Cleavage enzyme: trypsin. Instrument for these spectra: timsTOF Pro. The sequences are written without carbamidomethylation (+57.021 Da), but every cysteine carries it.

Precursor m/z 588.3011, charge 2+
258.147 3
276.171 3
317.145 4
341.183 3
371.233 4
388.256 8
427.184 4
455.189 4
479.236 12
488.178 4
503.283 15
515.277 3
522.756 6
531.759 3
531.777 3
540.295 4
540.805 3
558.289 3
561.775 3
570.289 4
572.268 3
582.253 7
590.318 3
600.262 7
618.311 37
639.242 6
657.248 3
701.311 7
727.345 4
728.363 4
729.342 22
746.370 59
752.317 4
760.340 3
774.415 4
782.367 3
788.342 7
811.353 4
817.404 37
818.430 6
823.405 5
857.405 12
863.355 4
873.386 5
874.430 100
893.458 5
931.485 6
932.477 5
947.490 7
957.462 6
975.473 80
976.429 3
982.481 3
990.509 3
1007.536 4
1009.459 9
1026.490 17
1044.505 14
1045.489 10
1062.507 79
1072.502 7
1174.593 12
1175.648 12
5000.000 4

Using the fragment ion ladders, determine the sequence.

Taking the precursor at m/z 588.3011 with its charge of 2+, we get a neutral mass of 1174.588 Da.

Starting from water plus a proton (19.018), the y series reads from the C-terminus:
y(n) 388.256: +369.238 = an unresolved gap
y(n) 503.283: +115.027 = D
y(n) 618.311: +115.028 = D
y(n) 746.370: +128.059 = Q
y(n) 817.404: +71.034 = A
y(n) 874.430: +57.026 = G
y(n) 975.473: +101.043 = T
y(n) 1062.507: +87.034 = S
Remainder from the last y ion to MH+: 113.09 = L/I

b fragments, read from the N-terminus, starting with one proton (1.007):
b(n) 558.289: +557.282 = an unresolved gap
b(n) 788.342: +230.053 = possibly D + D
Last b ion to MH+ minus water: 369.24 = an unresolved gap

What the steps support is LSTGAQDD(369.238 Da); they leave the rest open. Any L could be I.

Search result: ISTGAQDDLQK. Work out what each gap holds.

LQK accounts for the 369.238 gap (calc. 369.238).
Whole peptide: calculated 1174.583 Da, measured 1174.588.

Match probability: 99%
Peak assignments:
- 258.15: y2-NH3+
- 317.15: internal-STGA
- 341.18: b4-H2O+
- 371.23: y3-NH3+
- 388.26: y3+
- 479.24: y9-H2O++
- 503.28: y4+
- 522.76: y10-H2O++
- 531.76: y10++
- 558.29: b6+
- 618.31: y5+
- 728.36: y6-H2O+
- 729.34: y6-NH3+
- 746.37: y6+
- 788.34: b8+
- 817.40: y7+
- 857.41: y8-NH3+
- 874.43: y8+
- 957.46: y9-H2O+
- 975.47: y9+
- 1044.51: y10-H2O+
- 1045.49: y10-NH3+
- 1062.51: y10+